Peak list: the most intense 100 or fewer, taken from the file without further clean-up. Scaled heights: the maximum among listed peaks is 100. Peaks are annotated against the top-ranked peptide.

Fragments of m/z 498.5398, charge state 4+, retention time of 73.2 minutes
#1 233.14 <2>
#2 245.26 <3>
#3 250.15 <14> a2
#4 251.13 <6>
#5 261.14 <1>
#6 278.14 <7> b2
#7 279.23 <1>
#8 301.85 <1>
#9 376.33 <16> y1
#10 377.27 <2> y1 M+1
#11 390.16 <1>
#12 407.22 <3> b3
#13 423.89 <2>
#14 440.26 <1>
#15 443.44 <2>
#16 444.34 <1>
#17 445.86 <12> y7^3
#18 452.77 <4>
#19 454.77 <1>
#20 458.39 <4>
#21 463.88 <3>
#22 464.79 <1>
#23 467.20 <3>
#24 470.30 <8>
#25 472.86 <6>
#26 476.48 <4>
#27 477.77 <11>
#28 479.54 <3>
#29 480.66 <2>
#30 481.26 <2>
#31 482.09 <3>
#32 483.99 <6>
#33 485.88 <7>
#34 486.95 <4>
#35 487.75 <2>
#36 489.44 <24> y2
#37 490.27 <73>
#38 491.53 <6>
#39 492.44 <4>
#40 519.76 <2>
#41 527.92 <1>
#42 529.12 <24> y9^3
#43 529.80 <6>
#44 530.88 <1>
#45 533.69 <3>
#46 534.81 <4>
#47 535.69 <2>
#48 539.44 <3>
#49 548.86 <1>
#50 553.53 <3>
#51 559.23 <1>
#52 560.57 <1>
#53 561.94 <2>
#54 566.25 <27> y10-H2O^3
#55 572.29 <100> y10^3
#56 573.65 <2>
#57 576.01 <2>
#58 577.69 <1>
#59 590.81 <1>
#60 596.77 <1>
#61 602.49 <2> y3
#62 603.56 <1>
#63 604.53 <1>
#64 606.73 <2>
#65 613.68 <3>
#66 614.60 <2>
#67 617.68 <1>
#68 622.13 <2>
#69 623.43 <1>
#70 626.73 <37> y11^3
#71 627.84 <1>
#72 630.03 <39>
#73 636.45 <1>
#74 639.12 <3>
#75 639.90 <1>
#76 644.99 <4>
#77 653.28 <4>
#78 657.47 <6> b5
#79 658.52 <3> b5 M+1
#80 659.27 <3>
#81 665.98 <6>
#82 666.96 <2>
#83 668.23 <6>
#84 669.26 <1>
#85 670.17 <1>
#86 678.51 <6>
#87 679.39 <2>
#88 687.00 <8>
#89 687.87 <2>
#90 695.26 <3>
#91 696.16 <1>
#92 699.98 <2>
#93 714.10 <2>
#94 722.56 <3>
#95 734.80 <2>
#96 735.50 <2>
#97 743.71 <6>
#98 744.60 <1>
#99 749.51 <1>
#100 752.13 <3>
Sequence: NYELHPDK(tmt)YILK(tmt) 99%
Mods: a TMT 6/10/11-plex tag on K8 and a TMT 6/10/11-plex tag on K12
Monoisotopic mass: 1990.1293 Da
Share of listed intensity explained: 44%
Measured neutral mass: 1990.130 Da

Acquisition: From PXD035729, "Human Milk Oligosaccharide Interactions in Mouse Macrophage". Origin (species): Mus musculus. Sample conditions: strain: RAW 264.7; material: macrophage cells; extract: streptavidin enrichment of probe-crosslinked proteins. The digestion used trypsin. Fragmentation was done with CID. MS2 resolution: low (0.5 m/z tolerance).